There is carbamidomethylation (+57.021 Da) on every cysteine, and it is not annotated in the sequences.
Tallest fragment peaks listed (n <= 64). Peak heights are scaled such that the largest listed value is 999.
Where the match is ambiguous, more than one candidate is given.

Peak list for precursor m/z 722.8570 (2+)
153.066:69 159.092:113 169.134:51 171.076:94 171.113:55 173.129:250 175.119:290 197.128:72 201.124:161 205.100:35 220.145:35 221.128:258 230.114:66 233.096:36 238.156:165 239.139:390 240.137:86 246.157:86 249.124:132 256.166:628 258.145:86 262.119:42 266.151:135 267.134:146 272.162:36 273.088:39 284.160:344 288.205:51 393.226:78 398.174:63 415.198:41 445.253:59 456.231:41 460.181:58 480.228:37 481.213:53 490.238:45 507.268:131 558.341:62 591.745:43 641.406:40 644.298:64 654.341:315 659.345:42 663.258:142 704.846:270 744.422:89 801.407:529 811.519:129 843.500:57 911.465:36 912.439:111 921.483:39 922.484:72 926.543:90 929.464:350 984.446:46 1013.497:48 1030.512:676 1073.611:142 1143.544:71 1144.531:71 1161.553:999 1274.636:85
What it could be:
1. (ac)-QIMTQFFNFAR - 0.60
2. another sequence or form - 0.40
Annotation: 1161.553 y(9), 1030.512 y(8), 256.166 a(2), 801.407 y(6), 929.464 y(7), 284.160 b(2), 654.341 y(5), 175.119 y(1), 267.134 b(2)-NH3, 266.151 b(2)-H2O, 507.268 y(4), 912.439 y(7)-NH3, 171.076 b(1), 246.157 y(2), 1274.636 y(10), 393.226 y(3), 1143.544 y(9)-H2O, 1144.531 y(9)-NH3, 230.114 int TQ, 398.174 b(3)-NH3, 1013.497 y(8)-NH3, 490.238 y(4)-NH3, 262.119 int FN, 415.198 b(3), 480.228 int FNFA, 233.096 int MT, 205.100 int MT-CO

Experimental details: Sample organism: Bombyx mori. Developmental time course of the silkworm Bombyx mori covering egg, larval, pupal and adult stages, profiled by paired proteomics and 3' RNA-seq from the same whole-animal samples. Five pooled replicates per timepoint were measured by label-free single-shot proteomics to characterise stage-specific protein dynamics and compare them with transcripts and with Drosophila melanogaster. Peptides were generated by digestion with trypsin. Fragmentation: HCD; instrument: Orbitrap Exploris 480.